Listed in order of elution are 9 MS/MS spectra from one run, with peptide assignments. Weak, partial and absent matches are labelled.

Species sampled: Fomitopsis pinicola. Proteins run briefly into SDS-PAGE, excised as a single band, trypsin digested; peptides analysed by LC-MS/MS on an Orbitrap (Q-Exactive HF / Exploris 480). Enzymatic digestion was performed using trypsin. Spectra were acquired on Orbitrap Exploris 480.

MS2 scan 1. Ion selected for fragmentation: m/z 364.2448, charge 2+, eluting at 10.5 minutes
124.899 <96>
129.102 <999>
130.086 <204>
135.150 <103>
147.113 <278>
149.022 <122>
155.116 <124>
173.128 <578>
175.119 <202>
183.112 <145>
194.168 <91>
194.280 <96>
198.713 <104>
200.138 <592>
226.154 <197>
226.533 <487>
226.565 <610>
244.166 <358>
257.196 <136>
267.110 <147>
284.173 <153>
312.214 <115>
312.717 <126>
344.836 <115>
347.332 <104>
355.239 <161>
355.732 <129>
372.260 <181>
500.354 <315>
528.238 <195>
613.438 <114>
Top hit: unidentified
Neutral mass: 726.475 Da

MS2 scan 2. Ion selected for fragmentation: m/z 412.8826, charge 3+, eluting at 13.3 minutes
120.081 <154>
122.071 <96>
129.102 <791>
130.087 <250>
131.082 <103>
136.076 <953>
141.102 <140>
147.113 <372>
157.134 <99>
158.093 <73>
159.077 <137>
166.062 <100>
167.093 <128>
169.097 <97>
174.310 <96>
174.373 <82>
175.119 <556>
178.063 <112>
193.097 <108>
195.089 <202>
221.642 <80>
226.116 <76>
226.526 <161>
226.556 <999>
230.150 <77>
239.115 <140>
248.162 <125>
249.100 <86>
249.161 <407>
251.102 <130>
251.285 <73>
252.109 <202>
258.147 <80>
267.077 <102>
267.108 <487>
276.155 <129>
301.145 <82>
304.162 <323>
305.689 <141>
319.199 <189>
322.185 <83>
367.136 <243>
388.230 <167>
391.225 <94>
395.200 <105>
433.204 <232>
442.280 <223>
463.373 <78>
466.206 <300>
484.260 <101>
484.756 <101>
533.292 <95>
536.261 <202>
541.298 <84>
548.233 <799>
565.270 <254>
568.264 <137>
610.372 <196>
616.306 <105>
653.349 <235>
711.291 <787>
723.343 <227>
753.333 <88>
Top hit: not identified
Neutral mass: 1235.626 Da

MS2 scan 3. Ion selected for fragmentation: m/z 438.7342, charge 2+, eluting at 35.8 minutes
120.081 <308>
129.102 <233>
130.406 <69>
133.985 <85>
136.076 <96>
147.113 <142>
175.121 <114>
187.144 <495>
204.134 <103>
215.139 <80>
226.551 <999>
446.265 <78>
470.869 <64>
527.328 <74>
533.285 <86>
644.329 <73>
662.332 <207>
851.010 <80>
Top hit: unknown
Neutral mass: 875.454 Da

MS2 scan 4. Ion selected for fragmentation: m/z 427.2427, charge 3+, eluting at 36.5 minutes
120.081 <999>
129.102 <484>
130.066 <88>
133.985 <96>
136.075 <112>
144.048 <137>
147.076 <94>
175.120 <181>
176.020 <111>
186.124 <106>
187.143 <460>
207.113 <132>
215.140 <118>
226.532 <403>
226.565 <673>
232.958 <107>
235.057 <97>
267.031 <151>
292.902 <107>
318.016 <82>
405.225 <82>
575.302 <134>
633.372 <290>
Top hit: no confident match
Neutral mass: 1278.706 Da

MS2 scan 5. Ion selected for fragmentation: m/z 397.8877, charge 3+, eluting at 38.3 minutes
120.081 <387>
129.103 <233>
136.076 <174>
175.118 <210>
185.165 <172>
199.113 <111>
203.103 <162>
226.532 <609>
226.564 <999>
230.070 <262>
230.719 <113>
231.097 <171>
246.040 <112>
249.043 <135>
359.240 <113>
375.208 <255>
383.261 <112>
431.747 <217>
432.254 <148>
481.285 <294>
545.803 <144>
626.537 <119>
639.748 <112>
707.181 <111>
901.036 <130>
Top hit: TEVLAEAFRR (confidence 95%)
Elemental formula: C52H86N16O16 | Backbone bonds with an ion: 5 of 9 | Neutral mass: 1190.641 Da | Order not shown by the fragments: A5-R9
Labelled peaks: 120.081 immonium F, 175.118 y1, 203.103 a2, 231.097 b2, 375.208 y6 2+, 431.747 y7 2+, 481.285 y8 2+, 545.803 y9 2+

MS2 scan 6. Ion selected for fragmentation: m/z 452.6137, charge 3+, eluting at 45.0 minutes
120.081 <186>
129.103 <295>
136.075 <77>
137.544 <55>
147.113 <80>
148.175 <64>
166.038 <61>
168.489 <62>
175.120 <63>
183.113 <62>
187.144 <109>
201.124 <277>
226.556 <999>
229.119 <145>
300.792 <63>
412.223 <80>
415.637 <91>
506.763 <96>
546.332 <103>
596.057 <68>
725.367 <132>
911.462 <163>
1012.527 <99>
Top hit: unassigned
Neutral mass: 1354.819 Da

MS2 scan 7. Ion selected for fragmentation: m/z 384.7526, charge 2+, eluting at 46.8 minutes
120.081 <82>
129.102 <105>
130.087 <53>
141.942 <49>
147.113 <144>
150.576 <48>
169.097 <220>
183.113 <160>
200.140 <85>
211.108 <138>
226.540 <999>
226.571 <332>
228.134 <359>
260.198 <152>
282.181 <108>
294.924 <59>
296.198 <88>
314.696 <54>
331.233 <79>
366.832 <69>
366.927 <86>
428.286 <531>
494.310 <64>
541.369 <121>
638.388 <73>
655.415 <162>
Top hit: LNIPAIK (confidence 95%)
Elemental formula: C36H65N9O9 | Backbone bonds with an ion: 6 of 6 | Neutral mass: 767.491 Da | Order not shown by the fragments: none
Labelled peaks: 129.102 y1-H2O, 130.087 y1-NH3, 147.113 y1, 169.097 internal PA, 200.140 a2, 211.108 b2-NH3, 228.134 b2, 260.198 y2, 282.181 internal IPA, 331.233 y3, 428.286 y4, 541.369 y5, 638.388 y6-NH3, 655.415 y6

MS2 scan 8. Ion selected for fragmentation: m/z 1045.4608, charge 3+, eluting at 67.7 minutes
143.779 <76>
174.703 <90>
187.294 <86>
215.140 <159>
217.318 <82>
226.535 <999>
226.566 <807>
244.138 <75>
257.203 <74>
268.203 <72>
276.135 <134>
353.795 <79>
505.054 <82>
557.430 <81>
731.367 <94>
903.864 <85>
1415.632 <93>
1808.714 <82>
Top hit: unknown
Neutral mass: 3133.361 Da

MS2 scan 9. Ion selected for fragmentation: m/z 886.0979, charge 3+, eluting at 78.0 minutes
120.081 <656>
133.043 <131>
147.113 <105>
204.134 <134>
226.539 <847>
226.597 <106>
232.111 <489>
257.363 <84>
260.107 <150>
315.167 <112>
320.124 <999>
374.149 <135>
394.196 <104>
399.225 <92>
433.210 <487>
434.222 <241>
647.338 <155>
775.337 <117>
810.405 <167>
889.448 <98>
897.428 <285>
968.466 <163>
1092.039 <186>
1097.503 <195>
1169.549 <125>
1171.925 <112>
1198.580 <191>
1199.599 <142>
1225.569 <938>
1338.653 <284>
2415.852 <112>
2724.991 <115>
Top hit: no peptide assigned
Neutral mass: 2655.272 Da
Several fragments fit a peptide of similar m/z: DGFLLGAEASYNVTEGK, 2+, precursor 885.93. Ions: 147.113 y1, 204.134 y2, 320.124 b3, 433.210 b4, 434.222 y4, 647.338 y6, 897.428 y8, 968.466 y9, 1225.569 y12, 1338.653 y13